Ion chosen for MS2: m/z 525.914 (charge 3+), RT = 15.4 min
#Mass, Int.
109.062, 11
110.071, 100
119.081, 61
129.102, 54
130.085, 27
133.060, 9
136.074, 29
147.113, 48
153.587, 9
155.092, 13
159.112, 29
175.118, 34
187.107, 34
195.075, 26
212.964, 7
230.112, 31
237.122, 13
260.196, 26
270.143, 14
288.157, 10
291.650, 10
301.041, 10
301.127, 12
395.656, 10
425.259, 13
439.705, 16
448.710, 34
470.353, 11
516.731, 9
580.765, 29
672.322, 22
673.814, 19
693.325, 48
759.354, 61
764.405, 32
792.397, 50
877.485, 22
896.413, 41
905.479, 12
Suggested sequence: TQSVTYHSSC[Carbamidomethyl]HLR
Assignment confidence: 99%
PTMs: carbamidomethylation on C10 | Chemical formula: C65H102N22O22S | Matched intensity: 50% | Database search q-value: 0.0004 | Protein: D-lactate dehydrogenase (cytochrome) (NITMOv2_1866, A0A0K2GBE0) | Protein positions: 846-858 | Precursor neutral mass: 1574.720 Da | Order taken from the database: T1-Q2, S3-V4, T5-Y6, S9-C10, H11-L12
Labelled peaks: 110.071 is immonium H, 136.074 is immonium Y, 159.112 is internal SV-CO, 175.118 is y1+, 187.107 is internal SV, 230.112 is b2+, 270.143 is internal SVT-H2O, 288.157 is internal SVT, 301.127 is internal YH, 425.259 is y3+, 439.705 is y7-H2O++, 448.710 is y7++, 580.765 is y9++, 672.322 is y5+, 673.814 is y11++, 759.354 is y6+, 896.413 is y7+

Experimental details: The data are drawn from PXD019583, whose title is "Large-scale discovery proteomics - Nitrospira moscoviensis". Organism of origin: Nitrospira moscoviensis. Sample details: run type: fraction series; strain: M-1; genome: NZ_CP011801.1; material: cells; medium: NOB mineral salts medium with nitrite; setting: membrane bioreactor, steady state; extract: soluble protein fraction, high pH reversed-phase fractionated; fraction: high pH fraction 3. Cleavage enzyme: trypsin. These spectra were measured on Q Exactive.